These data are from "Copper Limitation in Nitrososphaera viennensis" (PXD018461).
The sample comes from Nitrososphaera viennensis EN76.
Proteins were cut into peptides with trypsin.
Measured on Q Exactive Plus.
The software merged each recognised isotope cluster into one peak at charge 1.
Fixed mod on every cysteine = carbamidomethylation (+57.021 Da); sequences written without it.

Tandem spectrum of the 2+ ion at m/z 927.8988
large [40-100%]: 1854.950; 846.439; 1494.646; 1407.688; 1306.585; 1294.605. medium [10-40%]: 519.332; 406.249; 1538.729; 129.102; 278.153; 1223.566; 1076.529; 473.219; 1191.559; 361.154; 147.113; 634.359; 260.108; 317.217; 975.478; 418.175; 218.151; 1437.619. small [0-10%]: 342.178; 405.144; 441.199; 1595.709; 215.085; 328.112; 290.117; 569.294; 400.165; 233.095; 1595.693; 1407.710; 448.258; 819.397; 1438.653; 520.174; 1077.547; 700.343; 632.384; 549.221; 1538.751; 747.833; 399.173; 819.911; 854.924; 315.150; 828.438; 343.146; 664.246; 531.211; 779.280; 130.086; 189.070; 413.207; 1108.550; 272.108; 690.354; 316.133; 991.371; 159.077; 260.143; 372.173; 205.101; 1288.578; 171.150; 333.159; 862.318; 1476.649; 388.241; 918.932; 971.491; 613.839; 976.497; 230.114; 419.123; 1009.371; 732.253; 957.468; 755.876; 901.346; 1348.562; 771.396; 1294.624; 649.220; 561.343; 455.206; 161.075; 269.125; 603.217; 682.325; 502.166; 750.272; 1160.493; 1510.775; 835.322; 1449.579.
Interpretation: AGMTGMDDTEPDDIKMK (99%)
PTMs: none; Bonds covered: 13 of 16; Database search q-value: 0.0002; Protein: Uncharacterized protein (NVIE_027300, A0A060HVE3); Neutral mass: 1853.783 Da
Ions assigned: 129.102 = y1-H2O; 130.086 = y1-NH3; 147.113 = y1; 159.077 = int(TG); 161.075 = int(GM-CO); 189.070 = int(GM); 205.101 = int(MT-CO); 215.085 = int(MT-H2O); 233.095 = int(MT); 260.108 = b3; 260.143 = y2-H2O; 272.108 = int(GMT-H2O); 278.153 = y2; 290.117 = int(GMT); 328.112 = int(PDD); 333.159 = a4; 343.146 = b4-H2O; 361.154 = b4; 388.241 = y3-H2O; 400.165 = b5-H2O; 405.144 = int(TGMD); 406.249 = y3; 418.175 = b5; 419.123 = int(GMDD); 441.199 = int(PDDI); 519.332 = y4; 531.211 = b6-H2O; 549.221 = b6; 569.294 = int(PDDIK); 634.359 = y5; 664.246 = b7; 747.833 = y13^2; 828.438 = y7-H2O; 846.439 = y7; 957.468 = y8-H2O; 975.478 = y8; 1009.371 = b10; 1076.529 = y9; 1191.559 = y10; 1288.578 = y11-H2O; 1306.585 = y11; 1437.619 = y12; 1476.649 = y13-H2O; 1494.646 = y13; 1595.693 = y14